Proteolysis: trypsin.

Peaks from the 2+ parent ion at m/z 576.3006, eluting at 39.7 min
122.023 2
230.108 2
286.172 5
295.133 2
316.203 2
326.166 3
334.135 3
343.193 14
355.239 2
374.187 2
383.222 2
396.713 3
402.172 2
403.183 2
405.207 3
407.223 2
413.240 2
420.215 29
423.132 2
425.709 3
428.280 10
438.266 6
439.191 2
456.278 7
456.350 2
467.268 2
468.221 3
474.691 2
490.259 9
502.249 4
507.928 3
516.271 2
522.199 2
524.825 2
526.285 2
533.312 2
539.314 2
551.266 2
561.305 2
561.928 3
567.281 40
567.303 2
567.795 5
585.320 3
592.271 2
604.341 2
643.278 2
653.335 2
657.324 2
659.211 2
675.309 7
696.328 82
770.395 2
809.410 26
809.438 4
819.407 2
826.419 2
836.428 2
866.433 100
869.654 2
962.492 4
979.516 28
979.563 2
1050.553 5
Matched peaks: y4 (420.215), y5 +F (567.281), y6 +E (696.328), y7 +I (809.410), y7++ (405.207), y8 +G (866.433), y9 +L (979.516), y9++ (490.259), y10 +A (1050.553), b3 +TAL (286.172), b4 +G (343.193), b5 +I (456.278), b6 +E (585.320), y4-NH3 (403.183), y9-NH3 (962.492), b5-H2O (438.266), p-H2O++ (567.303), p-NH3++ (567.795), int(EFG) (334.135), int(LGIE) (413.240)
Matches: {"TALGIEFGSTR": "99%"}
Mods: none
Matched intensity: 77%